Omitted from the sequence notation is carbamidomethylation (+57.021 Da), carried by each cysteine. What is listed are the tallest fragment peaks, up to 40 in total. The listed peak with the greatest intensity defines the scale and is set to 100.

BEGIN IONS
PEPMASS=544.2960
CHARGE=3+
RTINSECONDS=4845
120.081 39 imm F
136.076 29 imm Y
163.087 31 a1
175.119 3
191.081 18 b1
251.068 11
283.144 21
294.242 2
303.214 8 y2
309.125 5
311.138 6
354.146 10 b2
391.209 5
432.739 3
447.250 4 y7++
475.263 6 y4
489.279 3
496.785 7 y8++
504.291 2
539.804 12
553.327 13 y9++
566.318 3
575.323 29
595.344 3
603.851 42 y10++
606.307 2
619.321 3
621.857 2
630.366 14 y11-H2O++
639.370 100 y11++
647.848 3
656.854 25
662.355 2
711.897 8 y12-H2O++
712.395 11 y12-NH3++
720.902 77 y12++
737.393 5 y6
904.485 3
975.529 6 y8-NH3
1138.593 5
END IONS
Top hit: (+43.01)-FYATLVRYVGDRK
Confidence: confident
Calculated mass: 1629.8627 Da
Mass error: +2.1 ppm
Share of listed intensity explained: 73%
Backbone bonds with an ion: 9 of 12
Organism: Homo sapiens
Observed mass: 1629.866 Da

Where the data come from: Species sampled: Homo sapiens. Experimental condition: strain: U2OS; treatment: hydroxyurea; time: 24 h; extract: His10-SUMO-2 conjugate purification (denaturing). Enzymatic digestion was performed using trypsin. Tandem mass spectra were obtained by HCD.